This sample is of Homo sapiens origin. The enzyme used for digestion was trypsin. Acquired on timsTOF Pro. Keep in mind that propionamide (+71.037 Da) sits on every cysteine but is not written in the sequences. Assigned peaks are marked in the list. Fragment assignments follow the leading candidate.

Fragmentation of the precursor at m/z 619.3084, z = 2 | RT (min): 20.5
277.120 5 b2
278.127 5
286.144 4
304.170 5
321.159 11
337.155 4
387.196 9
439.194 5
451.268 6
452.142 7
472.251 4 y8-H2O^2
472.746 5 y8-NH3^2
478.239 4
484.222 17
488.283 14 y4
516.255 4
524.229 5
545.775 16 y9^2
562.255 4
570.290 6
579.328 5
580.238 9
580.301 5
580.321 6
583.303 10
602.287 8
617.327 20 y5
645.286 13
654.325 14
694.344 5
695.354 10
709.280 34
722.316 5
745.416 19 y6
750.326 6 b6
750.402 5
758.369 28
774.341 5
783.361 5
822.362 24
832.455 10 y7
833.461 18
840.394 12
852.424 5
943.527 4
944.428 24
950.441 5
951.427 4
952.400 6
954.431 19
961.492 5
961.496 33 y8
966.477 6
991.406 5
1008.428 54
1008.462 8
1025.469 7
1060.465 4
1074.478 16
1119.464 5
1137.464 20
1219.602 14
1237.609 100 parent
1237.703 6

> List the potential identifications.
FEESKELAER [0.99]

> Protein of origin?
Endophilin-A3 (SH3GL3, Q99963), residues 190 to 199.